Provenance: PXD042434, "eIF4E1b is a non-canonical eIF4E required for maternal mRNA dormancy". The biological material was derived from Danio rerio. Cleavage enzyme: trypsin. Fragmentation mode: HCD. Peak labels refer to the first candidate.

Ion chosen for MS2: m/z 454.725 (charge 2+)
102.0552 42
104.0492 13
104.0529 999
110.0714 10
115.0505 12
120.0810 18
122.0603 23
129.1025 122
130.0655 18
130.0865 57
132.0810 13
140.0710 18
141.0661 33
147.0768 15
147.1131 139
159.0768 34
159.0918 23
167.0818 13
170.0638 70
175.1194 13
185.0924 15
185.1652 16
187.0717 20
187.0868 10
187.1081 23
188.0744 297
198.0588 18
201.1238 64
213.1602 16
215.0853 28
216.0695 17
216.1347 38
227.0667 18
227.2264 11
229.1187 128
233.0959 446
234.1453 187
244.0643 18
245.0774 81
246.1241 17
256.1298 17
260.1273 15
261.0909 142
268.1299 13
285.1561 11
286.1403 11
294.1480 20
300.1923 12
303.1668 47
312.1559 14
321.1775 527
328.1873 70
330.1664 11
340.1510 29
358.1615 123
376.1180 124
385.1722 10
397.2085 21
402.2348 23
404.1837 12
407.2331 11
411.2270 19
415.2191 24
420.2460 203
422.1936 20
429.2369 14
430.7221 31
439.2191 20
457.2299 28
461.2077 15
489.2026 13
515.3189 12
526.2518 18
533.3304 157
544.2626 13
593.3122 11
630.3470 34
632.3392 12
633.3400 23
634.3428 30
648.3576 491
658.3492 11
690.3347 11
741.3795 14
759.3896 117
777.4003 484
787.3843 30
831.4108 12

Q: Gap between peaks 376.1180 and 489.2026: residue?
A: Difference 113.0846, in line with leucine or isoleucine (L/I) (residue mass 113.0841).

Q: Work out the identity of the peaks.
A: 102.06 (imm(E)), 104.05 (imm(M)), 129.10 (y1-H2O), 130.09 (y1-NH3), 147.11 (y1), 185.17 (LV-CO internal), 187.11 (VS internal), 201.12 (DL-CO internal), 213.16 (LV internal), 216.13 (y2-H2O), 227.07 (ED-H2O internal), 229.12 (DL internal), 233.10 (a2), 234.15 (y2), 245.08 (ED internal), 261.09 (b2), 300.19 (LVS internal), 303.17 (y3-H2O), 321.18 (y3), 328.19 (DLV internal), 340.15 (EDL-H2O internal), 358.16 (EDL internal), 376.12 (b3), 402.23 (y4-H2O), 415.22 (DLVS internal), 420.25 (y4), 457.23 (EDLV internal), 461.21 (a4), 489.20 (b4), 515.32 (y5-H2O), 533.33 (y5), 630.35 (y6-H2O), 648.36 (y6), 759.39 (y7-H2O), 777.40 (y7)

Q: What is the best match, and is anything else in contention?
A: MEDLVSSK, almost certain, 99%